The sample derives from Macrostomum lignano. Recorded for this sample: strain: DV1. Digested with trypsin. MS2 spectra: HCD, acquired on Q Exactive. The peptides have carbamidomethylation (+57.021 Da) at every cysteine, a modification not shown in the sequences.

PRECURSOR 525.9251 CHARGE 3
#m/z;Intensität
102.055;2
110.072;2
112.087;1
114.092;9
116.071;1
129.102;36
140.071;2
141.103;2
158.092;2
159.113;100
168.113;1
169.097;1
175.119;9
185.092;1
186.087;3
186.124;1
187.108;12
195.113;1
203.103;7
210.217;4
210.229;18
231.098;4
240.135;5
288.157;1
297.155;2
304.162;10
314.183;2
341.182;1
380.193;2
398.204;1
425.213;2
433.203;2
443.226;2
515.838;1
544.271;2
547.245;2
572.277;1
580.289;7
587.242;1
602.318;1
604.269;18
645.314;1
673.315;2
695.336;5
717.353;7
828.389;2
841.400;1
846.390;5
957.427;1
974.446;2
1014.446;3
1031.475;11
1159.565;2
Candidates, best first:
1) SVTEKGQELGNEER (99%)
Mods: none
Elemental formula: C63H106N20O27
Monoisotopic mass: 1574.7536 Da
Bonds covered: 12 of 13
Peaks accounted for: 175.119 = y1; 304.162 = y2; 433.203 = y3; 547.245 = y4; 604.269 = y5; 717.353 = y6; 846.390 = y7; 974.446 = y8; 1031.475 = y9; 1159.565 = y10; 580.289 = y10++; 695.336 = y12++; 187.108 = b2; 288.157 = b3; 602.318 = b6; 572.277 = b11++; 158.092 = y1-NH3; 587.242 = y5-NH3; 828.389 = y7-H2O; 957.427 = y8-NH3; 1014.446 = y9-NH3; 169.097 = b2-H2O; 841.400 = b8-H2O; 159.113 = a2; 186.087 = int GQ; 186.124 = int KG; 203.103 = int TE-CO; 231.098 = int TE; 314.183 = int KGQ; 443.226 = int EKGQ; 102.055 = imm(E); 112.087 = imm(R-NH3)